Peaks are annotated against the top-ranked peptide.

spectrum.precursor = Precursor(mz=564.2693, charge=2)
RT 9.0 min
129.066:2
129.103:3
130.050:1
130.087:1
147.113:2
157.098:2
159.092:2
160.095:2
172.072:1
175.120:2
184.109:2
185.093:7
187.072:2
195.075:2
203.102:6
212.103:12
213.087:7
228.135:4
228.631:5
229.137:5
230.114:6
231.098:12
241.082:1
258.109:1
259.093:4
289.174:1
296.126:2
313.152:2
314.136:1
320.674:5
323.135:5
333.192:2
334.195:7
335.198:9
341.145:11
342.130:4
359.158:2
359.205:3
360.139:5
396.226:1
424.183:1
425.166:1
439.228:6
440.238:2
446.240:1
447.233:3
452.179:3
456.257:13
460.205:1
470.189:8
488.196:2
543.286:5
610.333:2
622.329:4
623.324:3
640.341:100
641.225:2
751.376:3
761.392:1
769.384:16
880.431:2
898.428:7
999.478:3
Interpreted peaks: 175.120 -> y1, 359.205 -> y3, 456.257 -> y4, 543.286 -> y5, 640.341 -> y6, 320.674 -> y6++, 769.384 -> y7, 898.428 -> y8, 999.478 -> y9, 129.066 -> b2, 230.114 -> b3, 359.158 -> b4, 488.196 -> b5, 439.228 -> y4-NH3, 622.329 -> y6-H2O, 623.324 -> y6-NH3, 751.376 -> y7-H2O, 880.431 -> y8-H2O, 212.103 -> b3-H2O, 341.145 -> b4-H2O, 470.189 -> b5-H2O, 460.205 -> a5, 157.098 -> int PS-CO, 185.093 -> int PS, 203.102 -> int TE-CO, 213.087 -> int TE-H2O, 231.098 -> int TE, 241.082 -> int EE-H2O, 259.093 -> int EE, 296.126 -> int EPS-H2O, 314.136 -> int EPS, 342.130 -> int TEE-H2O, 360.139 -> int TEE
Ranked matches:
1) GATEEPSPPSR 0.99
Modified residues: none
Monoisotopic mass: 1126.5255 Da
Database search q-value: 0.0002
Protein: Pappalysin-1 (PAPPA, Q13219)
Neutral mass: 1126.524 Da
Residues whose order the peaks leave open: G1-A2, P9-S10

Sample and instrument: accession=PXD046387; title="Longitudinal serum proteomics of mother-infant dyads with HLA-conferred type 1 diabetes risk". Source organism: Homo sapiens. Sample conditions: material: serum; clinical group: HLA-conferred type 1 diabetes risk; time: time of delivery. Proteolytic enzyme: trypsin. The instrument in this experiment was Q Exactive HF; ions were fragmented by HCD.